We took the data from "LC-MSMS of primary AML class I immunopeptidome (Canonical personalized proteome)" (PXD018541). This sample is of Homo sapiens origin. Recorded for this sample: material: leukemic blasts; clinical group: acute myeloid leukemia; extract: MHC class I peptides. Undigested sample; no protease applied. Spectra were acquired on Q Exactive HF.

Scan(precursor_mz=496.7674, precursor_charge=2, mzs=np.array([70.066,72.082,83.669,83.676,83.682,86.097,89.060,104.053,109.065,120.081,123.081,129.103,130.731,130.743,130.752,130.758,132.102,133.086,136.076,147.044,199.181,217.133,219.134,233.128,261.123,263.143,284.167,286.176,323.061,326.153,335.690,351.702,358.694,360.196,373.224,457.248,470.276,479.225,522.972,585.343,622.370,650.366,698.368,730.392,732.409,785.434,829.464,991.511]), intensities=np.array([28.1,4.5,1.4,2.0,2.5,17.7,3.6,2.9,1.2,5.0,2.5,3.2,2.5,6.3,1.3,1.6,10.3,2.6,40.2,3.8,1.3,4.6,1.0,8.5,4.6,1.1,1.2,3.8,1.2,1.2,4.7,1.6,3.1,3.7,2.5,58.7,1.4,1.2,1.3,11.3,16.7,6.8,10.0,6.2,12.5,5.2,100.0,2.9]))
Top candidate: YPFKPPMI
ID confidence: near certain
Calculated mass: 991.5201 Da | Bonds covered: 7 of 7 | Protein match: Ubiquitin/ISG15-conjugating enzyme E2 L6 (UBE2L6, O14933) | Precursor neutral mass: 991.520 Da | Stretches of unproven order: none
Peaks accounted for: y1+ (132.102), y2+ (263.143), y3+ (360.196), y4+ (457.248), y5+ (585.343), y6+ (732.409), y7+ (829.464), b2+ (261.123), b6+ (730.392), a2+ (233.128), PPM internal (326.153), PFK internal (373.224), PFKP internal (470.276), PFKPPM internal (698.368), imm(P) (70.066), imm(L/I) (86.097), imm(M) (104.053), imm(F) (120.081), imm(Y) (136.076)